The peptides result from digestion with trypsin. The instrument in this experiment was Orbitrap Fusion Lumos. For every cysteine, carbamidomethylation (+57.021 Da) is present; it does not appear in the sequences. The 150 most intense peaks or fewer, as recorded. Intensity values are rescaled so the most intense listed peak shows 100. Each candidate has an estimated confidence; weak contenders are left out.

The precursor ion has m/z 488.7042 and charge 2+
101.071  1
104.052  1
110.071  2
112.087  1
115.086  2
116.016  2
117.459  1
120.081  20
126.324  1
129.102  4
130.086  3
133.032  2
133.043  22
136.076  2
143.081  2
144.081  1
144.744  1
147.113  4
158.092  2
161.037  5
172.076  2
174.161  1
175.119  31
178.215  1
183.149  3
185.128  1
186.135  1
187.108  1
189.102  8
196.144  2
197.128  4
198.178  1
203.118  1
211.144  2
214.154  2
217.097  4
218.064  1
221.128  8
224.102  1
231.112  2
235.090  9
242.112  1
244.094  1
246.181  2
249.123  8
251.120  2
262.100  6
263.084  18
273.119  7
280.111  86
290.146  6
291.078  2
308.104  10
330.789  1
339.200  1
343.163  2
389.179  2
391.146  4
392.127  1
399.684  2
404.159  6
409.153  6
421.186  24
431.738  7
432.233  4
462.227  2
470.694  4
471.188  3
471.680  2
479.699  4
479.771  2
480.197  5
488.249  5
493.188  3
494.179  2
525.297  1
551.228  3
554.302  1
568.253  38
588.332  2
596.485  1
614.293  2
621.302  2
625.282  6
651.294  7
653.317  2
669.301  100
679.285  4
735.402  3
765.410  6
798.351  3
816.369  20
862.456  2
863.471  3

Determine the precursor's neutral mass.
975.394 Da, i.e. (m/z − 1.00728) × 2.

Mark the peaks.
104.052: Imm-M
112.087: Imm-R-NH3
120.081: Imm-F
133.043: a1
158.092: y1-NH3
175.119: y1
221.128: internal FT-CO
231.112: internal FT-H2O
249.123: internal FT
273.119: y2-NH3
280.111: a2
290.146: y2
308.104: b2
391.146: b3-H2O
399.684: y6-H2O^2
404.159: y3-NH3
409.153: b3
421.186: y3
479.699: parent-H2O^2
480.197: parent-H2O^2 iso1
551.228: y4-NH3
568.253: y4
651.294: y5-H2O
669.301: y5
798.351: y6-H2O
816.369: y6

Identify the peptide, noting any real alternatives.
CFTFMDR, 99%

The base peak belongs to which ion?
It is y5 at m/z 669.301: the last 5 residues (TFMDR), charge 1+.

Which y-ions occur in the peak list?
y1, y2, y3, y4, y5 and y6.